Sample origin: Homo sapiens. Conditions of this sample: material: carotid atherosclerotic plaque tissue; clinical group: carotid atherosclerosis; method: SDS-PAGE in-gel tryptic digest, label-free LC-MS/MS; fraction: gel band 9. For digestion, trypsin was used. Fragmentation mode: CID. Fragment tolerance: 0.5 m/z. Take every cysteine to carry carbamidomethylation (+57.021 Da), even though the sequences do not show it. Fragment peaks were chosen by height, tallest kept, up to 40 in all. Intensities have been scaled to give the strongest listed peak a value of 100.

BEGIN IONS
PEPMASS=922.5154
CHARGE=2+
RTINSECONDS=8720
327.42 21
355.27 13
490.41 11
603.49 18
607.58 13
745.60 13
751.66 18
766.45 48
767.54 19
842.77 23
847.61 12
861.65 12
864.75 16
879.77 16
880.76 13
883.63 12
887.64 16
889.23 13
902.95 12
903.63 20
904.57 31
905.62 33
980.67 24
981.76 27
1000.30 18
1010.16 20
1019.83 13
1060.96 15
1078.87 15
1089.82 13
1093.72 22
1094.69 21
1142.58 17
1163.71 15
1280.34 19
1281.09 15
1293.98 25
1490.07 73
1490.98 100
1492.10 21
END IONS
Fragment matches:
a4: 327.42
b4: 355.27
y4: 490.41
y5: 603.49
y13^2: 745.60
b8: 751.66
y6: 766.45
y6 M+1: 767.54
y7-H2O: 861.65
b9: 864.75
y7: 879.77
y8: 980.67
b11: 1078.87
y9: 1093.72
y11: 1293.98
y13: 1490.07
Proposed peptide: PSGLPVSLLTLYLDNNK
Conf.: high
Modified residues: none
Formula: C84H138N20O26
Precursor error: +3.9 ppm
Share of listed intensity explained: 42%
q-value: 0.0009
Protein match: Lumican (LUM, P51884)
Protein's organism: Homo sapiens
Precursor neutral mass: 1843.016 Da
Residues the ladder does not order: P1-L4, P5-V6, S7-L8, D14-K17